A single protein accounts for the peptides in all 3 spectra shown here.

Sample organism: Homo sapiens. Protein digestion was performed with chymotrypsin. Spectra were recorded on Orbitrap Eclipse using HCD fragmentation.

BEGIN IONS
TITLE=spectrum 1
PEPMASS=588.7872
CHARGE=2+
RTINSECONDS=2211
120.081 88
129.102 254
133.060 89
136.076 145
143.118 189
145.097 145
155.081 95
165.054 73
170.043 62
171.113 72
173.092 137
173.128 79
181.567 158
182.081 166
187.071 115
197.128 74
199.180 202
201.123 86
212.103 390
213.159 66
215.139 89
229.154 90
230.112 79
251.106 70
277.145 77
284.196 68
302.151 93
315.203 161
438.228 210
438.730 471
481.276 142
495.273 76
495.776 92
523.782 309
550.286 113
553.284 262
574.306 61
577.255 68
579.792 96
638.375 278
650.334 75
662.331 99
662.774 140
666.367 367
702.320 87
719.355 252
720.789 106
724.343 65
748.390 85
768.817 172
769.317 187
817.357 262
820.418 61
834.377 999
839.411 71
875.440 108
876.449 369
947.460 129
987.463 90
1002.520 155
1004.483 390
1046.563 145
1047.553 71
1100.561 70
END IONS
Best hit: ATGLDGMRIEN
Conf.: 99%
Runners-up: n/a
Interpreted peaks:
m/z 133.06: y1
m/z 145.10: a2
m/z 155.08: b2-H2O
m/z 173.09: b2
m/z 212.10: b3-H2O
m/z 230.11: b3
m/z 662.33: y5
m/z 702.32: y6-NH3
m/z 719.36: y6
m/z 817.36: y7-NH3
m/z 834.38: y7
m/z 947.46: y8
m/z 987.46: y9-NH3
m/z 1004.48: y9

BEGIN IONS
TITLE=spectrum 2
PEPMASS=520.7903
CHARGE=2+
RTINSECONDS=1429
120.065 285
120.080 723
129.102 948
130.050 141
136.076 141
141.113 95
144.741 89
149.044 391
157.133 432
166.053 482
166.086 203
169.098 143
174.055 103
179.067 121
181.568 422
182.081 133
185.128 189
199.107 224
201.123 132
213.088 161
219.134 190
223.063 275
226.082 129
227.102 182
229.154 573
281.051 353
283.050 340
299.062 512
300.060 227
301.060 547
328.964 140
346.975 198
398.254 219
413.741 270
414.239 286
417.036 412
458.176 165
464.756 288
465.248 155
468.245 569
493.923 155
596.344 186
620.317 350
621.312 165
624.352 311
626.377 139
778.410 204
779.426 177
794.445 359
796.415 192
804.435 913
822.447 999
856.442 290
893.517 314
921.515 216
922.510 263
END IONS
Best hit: AIGRPEPTVT
Conf.: 99%
Runners-up: n/a
Interpreted peaks:
m/z 120.07: y1
m/z 157.13: a2
m/z 185.13: b2
m/z 201.12: y2-H2O
m/z 219.13: y2
m/z 398.25: b4
m/z 624.35: b6
m/z 804.44: b8-H2O
m/z 822.45: b8
m/z 856.44: y8
m/z 893.52: a9
m/z 921.52: b9

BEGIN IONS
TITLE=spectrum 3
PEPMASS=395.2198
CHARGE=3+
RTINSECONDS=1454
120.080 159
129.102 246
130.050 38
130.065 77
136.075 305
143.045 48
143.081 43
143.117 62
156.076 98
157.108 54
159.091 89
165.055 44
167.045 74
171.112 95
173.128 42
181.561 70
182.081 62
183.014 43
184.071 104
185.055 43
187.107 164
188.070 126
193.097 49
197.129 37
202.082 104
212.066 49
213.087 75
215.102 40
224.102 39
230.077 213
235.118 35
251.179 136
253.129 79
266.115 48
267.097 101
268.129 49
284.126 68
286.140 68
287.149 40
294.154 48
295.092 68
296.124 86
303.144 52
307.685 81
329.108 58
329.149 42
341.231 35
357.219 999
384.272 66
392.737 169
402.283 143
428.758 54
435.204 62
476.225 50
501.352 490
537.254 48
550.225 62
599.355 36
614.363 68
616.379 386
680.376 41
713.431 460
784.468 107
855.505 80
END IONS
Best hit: NDVAAPDVRKV
Conf.: 99%
Runners-up: n/a
Interpreted peaks:
m/z 143.08: internal AA
m/z 143.12: internal VA-CO
m/z 171.11: internal VA
m/z 187.11: internal DV-CO
m/z 202.08: a2
m/z 212.07: b2-H2O
m/z 213.09: internal PD
m/z 215.10: internal DV
m/z 230.08: b2
m/z 251.18: y4++
m/z 284.13: internal APD
m/z 286.14: internal DVA
m/z 329.15: b3
m/z 357.22: y6++
m/z 384.27: y3-H2O
m/z 392.74: y7++
m/z 402.28: y3
m/z 501.35: y4
m/z 599.36: y5-NH3
m/z 616.38: y5
m/z 713.43: y6
m/z 784.47: y7
m/z 855.51: y8

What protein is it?
Opioid-binding protein/cell adhesion molecule (OPCML, Q14982).

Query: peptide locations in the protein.
AIGRPEPTVT (159-168), NDVAAPDVRKV (206-216), ATGLDGMRIEN (264-274).

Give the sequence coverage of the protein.
Covered: 32 of 345 residues = 9%.